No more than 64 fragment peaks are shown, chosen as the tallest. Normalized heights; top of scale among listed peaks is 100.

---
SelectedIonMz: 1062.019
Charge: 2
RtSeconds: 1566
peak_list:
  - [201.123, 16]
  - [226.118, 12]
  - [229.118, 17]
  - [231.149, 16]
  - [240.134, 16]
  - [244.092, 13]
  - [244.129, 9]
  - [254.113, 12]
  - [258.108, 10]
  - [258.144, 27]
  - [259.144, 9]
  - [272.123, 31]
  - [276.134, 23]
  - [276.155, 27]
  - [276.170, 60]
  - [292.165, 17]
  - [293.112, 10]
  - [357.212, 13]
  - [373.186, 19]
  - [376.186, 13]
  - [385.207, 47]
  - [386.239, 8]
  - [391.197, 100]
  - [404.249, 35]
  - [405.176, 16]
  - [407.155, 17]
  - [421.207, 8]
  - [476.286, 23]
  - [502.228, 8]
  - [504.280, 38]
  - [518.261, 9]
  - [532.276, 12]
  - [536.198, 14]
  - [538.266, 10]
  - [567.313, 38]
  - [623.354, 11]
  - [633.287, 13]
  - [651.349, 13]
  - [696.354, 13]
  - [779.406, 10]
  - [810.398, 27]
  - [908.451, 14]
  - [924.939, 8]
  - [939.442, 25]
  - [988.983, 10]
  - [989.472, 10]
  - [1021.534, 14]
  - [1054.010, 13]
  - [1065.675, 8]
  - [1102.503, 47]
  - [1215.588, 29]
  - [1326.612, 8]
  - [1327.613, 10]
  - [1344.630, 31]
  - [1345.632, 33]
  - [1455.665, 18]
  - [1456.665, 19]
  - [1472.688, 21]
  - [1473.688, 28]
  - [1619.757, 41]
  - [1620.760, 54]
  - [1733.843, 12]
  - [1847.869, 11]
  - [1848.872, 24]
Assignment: FKDIFQEIYENEYKEK [99%]
PTMs: none
Molecular formula: C99H143N21O31
Calculated monoisotopic mass: 2122.0259 Da
Matched intensity: 82%
Cleavages seen: 13 of 15
Protein: Isocitrate dehydrogenase [NADP] (Cthe_0285, A3DC45)
Position in protein: 221-236
Protein's organism: Acetivibrio thermocellus
Residues the ladder does not order: F1-K2, E15-K16
Fragment ions: 276.16 [y2]; 404.25 [y3]; 567.31 [y4]; 696.35 [y5]; 810.40 [y6]; 939.44 [y7]; 1102.50 [y8]; 1215.59 [y9]; 1344.63 [y10]; 1472.69 [y11]; 1619.76 [y12]; 276.17 [b2]; 391.20 [b3]; 504.28 [b4]; 651.35 [b5]; 779.41 [b6]; 908.45 [b7]; 1021.53 [b8]; 1847.87 [b14]; 258.14 [y2-H2O]; 386.24 [y3-H2O]; 1326.61 [y10-H2O]; 1327.61 [y10-NH3]; 1455.67 [y11-NH3]; 259.14 [b2-NH3]; 373.19 [b3-H2O]; 476.29 [a4]; 623.35 [a5]; 201.12 [internal DI-CO]; 229.12 [internal DI]; 244.09 [internal EN]; 244.13 [internal KD]; 258.11 [internal QE]; 276.13 [internal FQ]; 292.17 [internal YK]; 293.11 [internal YE]; 357.21 [internal KDI]; 376.19 [internal DIF]; 405.18 [internal FQE]; 407.16 [internal YEN]; 421.21 [internal EYK]; 518.26 [internal IFQE]; 536.20 [internal YENE]; 1345.63 [y10 13C]; 1456.67 [y11-NH3 13C]; 1473.69 [y11 13C]; 1620.76 [y12 13C]; 1848.87 [b14 13C]

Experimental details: Sample details: organism: SEM1b microbial consortium (Ruminiclostridium thermocellum, Coprothermobacter proteolyticus, Methanothermobacter thermautotrophicus and others); material: cells from culture; medium: spruce cellulose medium; time: 18 h. The protein sample was treated with trypsin for digestion. Note that the data were acquired on Q Exactive with HCD fragmentation.